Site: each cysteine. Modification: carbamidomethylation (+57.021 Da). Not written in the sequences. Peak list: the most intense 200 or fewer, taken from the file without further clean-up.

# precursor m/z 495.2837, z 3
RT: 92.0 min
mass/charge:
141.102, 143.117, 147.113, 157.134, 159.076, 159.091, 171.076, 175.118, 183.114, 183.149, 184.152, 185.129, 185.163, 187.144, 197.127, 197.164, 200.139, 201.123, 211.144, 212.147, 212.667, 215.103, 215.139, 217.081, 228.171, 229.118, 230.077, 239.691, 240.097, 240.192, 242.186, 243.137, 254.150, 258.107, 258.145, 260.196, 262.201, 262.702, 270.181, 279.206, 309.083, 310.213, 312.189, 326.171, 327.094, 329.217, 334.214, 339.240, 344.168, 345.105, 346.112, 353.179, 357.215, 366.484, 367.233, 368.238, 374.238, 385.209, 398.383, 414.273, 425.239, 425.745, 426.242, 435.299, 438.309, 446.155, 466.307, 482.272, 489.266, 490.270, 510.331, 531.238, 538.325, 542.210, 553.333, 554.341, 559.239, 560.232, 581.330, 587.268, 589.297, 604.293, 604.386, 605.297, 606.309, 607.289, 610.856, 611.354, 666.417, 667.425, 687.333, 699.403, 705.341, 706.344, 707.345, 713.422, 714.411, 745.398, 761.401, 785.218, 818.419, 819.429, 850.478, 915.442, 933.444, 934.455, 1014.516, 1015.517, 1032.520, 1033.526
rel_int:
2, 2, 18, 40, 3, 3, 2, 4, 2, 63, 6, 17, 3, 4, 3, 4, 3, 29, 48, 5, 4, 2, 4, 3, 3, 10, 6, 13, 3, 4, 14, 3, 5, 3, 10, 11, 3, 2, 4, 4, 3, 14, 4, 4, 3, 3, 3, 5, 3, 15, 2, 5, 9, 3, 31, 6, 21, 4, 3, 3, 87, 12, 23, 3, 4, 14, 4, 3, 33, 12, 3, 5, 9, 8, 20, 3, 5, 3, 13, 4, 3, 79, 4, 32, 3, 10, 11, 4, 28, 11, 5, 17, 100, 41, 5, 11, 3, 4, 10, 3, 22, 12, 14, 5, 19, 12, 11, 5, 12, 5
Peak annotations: y6 = 705.341; int. PIVD = 425.239; y5 = 604.293; y6 13C = 706.344; y4 = 489.266; y5 13C = 605.297; b6 = 666.417; int. PIVD 13C = 426.242; y7 = 818.419; y3 = 374.238; y8 = 933.444; y1 = 147.113; int. DDN = 345.105; int. PIV = 310.213; b2 = 242.186; int. TDDN = 446.155; y9 = 1032.520; y7 13C = 819.429; y8 13C = 934.455; y4 13C = 490.270; y2 = 260.196; b6 13C = 667.425; y9-18 = 1014.516; y3-17 = 357.215; int. PIVDL = 538.325; y6 13C2 = 707.345; y9-18 13C = 1015.517; y9 13C = 1033.526; y8-18 = 915.442; b3 = 339.240; y6-18 = 687.333; y6^2+ = 353.179; y5-17 = 587.268; int. KPIV = 438.309; b4-17 = 435.299; y6-18^2+ = 344.168
Peptide candidates:
  IKPIVDLTDDNLK, probability 98%
Chemical formula: C66H114N16O22
Mass error: -0.1 ppm
Share of listed intensity explained: 55%
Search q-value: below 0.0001
Precursor neutral mass: 1482.829 Da
Residues whose order the peaks leave open: I1-K2

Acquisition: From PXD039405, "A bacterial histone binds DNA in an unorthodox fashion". The sample was digested using trypsin. Fragmentation = HCD.